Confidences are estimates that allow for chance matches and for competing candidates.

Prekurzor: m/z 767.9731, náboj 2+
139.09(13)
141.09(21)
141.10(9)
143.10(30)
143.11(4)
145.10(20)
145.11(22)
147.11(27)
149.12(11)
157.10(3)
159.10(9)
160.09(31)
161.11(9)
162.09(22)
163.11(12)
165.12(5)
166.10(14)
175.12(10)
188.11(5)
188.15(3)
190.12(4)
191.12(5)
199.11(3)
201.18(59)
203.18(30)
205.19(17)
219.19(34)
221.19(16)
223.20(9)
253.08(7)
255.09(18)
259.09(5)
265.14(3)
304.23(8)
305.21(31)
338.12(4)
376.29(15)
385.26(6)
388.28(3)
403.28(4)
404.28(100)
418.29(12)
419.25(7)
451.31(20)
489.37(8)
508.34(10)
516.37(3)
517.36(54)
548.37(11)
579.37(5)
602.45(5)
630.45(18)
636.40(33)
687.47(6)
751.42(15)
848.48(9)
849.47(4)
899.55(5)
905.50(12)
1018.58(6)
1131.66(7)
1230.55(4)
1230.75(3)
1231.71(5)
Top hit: [iTRAQ8plex]-VIIGPN[Deamidated]GAGK[iTRAQ8plex] - very strong, 99%
Mass error: -1.5 ppm | Explained intensity: 39% | Bonds covered: 9 of 9 | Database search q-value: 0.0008 | Protein: Urea transport system ATP-binding protein (MAE_06190, B0JPD0) | Protein positions: 35-44 | Precursor neutral mass: 1533.932 Da | Order not shown by the fragments: none
Fragment assignments:
y1 451.31
y2 508.34
y3 579.37
y4 636.40
y5 751.42
y6 848.48
y7 905.50
y8 1018.58
y9 1131.66
b1 404.28
b2 517.36
b3 630.45
b4 687.47
b6 899.55
a1 376.29
a2 489.37
a3 602.45
cleaved tag 305.21

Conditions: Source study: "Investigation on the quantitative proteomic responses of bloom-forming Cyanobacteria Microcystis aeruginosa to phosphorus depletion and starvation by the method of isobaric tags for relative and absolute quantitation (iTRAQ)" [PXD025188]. The sample was sourced from Microcystis aeruginosa. The sample: strain: FACHB-905; material: cells; medium: BG-11 with varied phosphorus; time: 7 days; mixed conditions: phosphorus 5.4 mg/L (2 replicates), 0.054 mg/L (3 replicates), 0 mg/L (3 replicates); fraction: SCX fraction 6. The proteins were cleaved with trypsin. Which instrument and fragmentation? Q Exactive HF and HCD.